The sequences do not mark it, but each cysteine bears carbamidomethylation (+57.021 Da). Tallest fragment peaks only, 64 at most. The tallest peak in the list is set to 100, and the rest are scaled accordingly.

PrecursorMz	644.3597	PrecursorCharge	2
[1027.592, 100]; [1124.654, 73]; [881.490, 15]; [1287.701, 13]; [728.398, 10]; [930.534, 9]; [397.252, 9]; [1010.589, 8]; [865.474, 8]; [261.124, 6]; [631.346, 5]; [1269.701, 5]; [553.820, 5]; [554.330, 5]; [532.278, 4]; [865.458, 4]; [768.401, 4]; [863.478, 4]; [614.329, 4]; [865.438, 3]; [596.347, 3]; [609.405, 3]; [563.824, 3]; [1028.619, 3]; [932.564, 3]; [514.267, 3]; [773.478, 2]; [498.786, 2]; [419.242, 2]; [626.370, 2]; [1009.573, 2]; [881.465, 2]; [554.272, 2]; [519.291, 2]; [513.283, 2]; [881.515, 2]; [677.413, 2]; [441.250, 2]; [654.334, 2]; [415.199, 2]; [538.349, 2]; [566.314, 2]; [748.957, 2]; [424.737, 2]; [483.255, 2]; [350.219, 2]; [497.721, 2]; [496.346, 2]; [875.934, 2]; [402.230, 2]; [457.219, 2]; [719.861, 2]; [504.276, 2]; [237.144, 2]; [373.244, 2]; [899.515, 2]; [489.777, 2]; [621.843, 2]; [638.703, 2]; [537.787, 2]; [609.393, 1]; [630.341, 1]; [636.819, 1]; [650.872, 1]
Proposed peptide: YPPGTYLVHLK
Match confidence: 99%
Modified residues: none; Explained intensity: 62%; Backbone bonds with an ion: 6 of 10; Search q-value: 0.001; Measured neutral mass: 1286.705 Da; Cleavage: one end was not made by the enzyme; Stretches of unproven order: T5-Y6, L7-V8, H9-K11
Explained peaks:
b2 261.124
int(LVH) 350.219
y3 397.252
b4 415.199
int(YLVH) 513.283
int(PGTYL) 532.278
y10-H2O++ 553.820
y5 609.405
int(PGTYLV) 631.346
y8 930.534
y9-H2O 1009.573
y9 1027.592
y10 1124.654
prec 1287.701

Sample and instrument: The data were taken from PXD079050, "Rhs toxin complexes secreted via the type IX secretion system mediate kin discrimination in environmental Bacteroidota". Sample from Chryseobacterium nematophagum. Sample conditions: material: culture supernatant (secreted proteins); genotype: wild type; time: overnight culture; extract: TCA precipitation. Digestion was done with trypsin. Instrument for these spectra: timsTOF HT.